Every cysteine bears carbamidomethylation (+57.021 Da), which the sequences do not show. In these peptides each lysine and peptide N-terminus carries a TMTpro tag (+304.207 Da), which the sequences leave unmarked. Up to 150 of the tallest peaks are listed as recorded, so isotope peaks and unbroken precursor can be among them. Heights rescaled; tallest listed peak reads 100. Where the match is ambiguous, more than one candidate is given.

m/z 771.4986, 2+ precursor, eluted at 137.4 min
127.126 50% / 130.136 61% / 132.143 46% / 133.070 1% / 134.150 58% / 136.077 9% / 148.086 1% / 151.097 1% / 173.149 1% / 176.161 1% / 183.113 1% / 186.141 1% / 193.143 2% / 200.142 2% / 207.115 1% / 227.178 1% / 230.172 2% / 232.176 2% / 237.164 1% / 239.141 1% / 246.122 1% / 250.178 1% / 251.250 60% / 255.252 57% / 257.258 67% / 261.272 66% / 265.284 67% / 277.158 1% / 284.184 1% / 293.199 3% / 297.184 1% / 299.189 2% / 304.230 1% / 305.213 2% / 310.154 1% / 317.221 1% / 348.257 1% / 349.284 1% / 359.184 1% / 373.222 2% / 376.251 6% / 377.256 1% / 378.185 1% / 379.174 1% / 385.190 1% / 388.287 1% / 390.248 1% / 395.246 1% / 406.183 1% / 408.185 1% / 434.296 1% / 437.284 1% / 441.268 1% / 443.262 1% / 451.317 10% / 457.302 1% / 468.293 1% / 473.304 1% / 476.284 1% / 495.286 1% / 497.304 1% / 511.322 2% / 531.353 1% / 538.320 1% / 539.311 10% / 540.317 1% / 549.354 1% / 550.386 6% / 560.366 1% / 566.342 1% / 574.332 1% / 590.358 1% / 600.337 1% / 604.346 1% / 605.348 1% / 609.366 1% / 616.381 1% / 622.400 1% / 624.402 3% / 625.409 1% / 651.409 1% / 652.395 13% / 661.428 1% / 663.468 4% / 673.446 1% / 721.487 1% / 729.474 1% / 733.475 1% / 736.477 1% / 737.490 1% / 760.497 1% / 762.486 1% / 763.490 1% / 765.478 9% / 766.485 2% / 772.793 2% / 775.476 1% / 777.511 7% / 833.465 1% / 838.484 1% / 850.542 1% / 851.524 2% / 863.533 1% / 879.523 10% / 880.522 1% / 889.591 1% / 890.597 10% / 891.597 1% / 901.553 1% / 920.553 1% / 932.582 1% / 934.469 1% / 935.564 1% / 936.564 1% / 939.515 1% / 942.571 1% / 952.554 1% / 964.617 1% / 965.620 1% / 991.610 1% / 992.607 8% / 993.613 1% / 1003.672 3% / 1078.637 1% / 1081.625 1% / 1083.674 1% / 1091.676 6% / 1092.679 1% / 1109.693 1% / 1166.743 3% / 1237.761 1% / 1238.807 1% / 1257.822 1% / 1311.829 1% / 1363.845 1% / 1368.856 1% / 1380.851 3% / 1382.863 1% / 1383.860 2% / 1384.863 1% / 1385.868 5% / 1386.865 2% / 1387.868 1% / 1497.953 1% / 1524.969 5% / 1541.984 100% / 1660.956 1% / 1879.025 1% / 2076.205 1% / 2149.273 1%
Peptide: AYILNLVK
Certainty: secure, 99%
Precursor mass error: -0.7 ppm
Share of listed intensity explained: 53%
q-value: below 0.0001
Order taken from the database: none
Peaks accounted for: {"1541.984": "parent+", "130.136": "reporter ion", "134.150": "reporter ion", "127.126": "reporter ion", "132.143": "reporter ion", "652.395": "b3+", "451.317": "y1+", "539.311": "b2+", "879.523": "b5+", "890.597": "y5+", "136.077": "imm. Y", "765.478": "b4+", "992.607": "b6+", "777.511": "y4+", "550.386": "y2+", "1091.676": "b7+", "376.251": "b1+", "663.468": "y3+", "1166.743": "y7+", "624.402": "a3+", "1003.672": "y6+", "851.524": "a5+", "511.322": "a2+", "766.485": "b4+ isotope", "305.213": "cleaved tag", "625.409": "a3+ isotope", "762.486": "parent-H2O++", "964.617": "a6+", "993.613": "b6+ isotope", "348.257": "a1+", "1092.679": "b7+ isotope", "880.522": "b5+ isotope", "891.597": "y5+ isotope", "540.317": "b2+ isotope", "437.284": "y5-NH3++", "965.620": "a6+ isotope", "377.256": "b1+ isotope", "434.296": "y1-NH3+"}

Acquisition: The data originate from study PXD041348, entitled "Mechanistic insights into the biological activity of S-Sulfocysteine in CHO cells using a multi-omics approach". The sample derives from Cricetulus griseus. Sample conditions: run type: fraction series; strain: CHO-K1 GS; material: cells; extract: tryptic peptides, high pH reversed-phase fraction; fraction: fraction 4. The proteins had been digested by trypsin. Spectra from timsTOF Pro.